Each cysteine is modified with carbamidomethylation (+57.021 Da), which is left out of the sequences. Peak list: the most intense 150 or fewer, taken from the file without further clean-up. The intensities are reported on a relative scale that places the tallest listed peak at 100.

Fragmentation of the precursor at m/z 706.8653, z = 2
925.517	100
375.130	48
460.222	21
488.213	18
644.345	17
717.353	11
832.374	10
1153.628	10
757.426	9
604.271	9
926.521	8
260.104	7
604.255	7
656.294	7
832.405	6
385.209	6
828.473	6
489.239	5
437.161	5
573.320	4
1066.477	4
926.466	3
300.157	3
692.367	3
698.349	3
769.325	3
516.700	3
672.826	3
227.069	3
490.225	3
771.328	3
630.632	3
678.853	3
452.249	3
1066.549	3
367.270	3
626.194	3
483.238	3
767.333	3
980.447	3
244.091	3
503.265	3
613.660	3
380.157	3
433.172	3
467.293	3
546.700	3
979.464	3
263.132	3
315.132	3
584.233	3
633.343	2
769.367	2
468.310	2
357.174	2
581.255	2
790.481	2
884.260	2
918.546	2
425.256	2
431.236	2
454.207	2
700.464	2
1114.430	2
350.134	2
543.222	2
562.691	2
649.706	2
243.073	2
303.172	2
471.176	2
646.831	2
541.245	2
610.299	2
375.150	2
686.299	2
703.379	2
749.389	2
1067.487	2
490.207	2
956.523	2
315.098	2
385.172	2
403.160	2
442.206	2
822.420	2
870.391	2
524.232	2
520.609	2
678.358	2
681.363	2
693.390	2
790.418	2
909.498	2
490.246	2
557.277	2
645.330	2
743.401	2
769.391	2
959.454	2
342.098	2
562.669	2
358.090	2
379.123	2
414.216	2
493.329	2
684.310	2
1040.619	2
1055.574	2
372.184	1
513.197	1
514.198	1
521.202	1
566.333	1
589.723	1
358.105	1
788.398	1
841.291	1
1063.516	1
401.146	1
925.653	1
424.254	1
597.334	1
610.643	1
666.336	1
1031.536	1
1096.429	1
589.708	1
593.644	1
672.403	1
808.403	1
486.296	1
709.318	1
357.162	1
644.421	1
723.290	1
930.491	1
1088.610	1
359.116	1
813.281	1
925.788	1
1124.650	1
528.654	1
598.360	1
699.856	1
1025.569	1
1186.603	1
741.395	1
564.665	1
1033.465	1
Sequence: MQDIPAIAAAANAR
How sure: confident
Also possible: none in contention
Formula: C59H101N19O19S
Monoisotopic mass: 1411.7242 Da
Explained intensity: 47%
Backbone bonds with an ion: 8 of 13
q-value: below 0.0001
Species: Caulobacter vibrioides
Specificity: one end was not made by the enzyme
Order taken from the database: M1-Q2, A11-R14
Annotated peaks: 244.091 = int. QD; 260.104 = b2; 357.174 = int. QDI; 358.105 = b3-NH3; 375.130 = b3; 424.254 = int. PAIAA; 431.236 = y4; 460.222 = a4; 488.213 = b4; 573.320 = y6; 644.345 = y7; 656.294 = b6; 698.349 = p-NH3^2; 741.395 = a7; 757.426 = y8; 769.391 = b7; 822.420 = b8-H2O; 828.473 = y9; 925.517 = y10; 1153.628 = y12

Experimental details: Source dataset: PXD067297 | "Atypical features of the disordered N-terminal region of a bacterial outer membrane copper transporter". Species: Caulobacter vibrioides NA1000. Recorded for this sample: strain: NA1000; medium: PYE. Protease for the digest: trypsin. The spectra were recorded on timsTOF Pro.